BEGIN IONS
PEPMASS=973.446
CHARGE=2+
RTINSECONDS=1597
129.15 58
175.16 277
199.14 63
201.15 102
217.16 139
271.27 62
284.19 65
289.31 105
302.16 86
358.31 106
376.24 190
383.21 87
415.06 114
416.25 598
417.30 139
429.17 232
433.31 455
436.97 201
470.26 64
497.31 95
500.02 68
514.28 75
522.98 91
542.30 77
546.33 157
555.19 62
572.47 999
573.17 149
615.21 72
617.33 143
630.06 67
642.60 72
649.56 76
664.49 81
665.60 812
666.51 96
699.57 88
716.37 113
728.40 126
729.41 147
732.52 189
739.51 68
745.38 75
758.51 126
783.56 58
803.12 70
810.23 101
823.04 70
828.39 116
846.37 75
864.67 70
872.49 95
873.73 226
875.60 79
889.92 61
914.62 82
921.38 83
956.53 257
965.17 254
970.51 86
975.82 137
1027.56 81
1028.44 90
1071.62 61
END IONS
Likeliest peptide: AETEADADVGDRANDQIR (very strong, 99%)
PTMs: none | Chemical formula: C76H124N26O34 | Calculated mass: 1944.8773 Da | Matched intensity: 46% | Bond coverage: 11 of 17 | From protein: NAD-specific glutamate dehydrogenase (gdh, A0R1C2) | Species: Mycolicibacterium smegmatis | Neutral mass: 1944.877 Da
Ions assigned: 175.16 y1; 201.15 b2; 271.27 y2-NH3; 284.19 b3-H2O; 302.16 b3; 416.25 y3; 417.30 y3 M+1; 522.98 y9 2+; 572.47 y10 2+; 617.33 b6; 630.06 y11 2+; 665.60 y12 2+; 716.37 y6; 758.51 y14 2+; 803.12 b8; 823.04 y15 2+; 872.49 y7; 873.73 y16 2+; 970.51 y8-NH3; 1027.56 y9-NH3

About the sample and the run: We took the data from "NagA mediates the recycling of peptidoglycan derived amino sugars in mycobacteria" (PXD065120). Sampled organism(s): Mycolicibacterium smegmatis. Digestion of the proteins employed trypsin. Measurements were performed with Orbitrap Fusion as the instrument. Fragment tolerance: 0.5 m/z.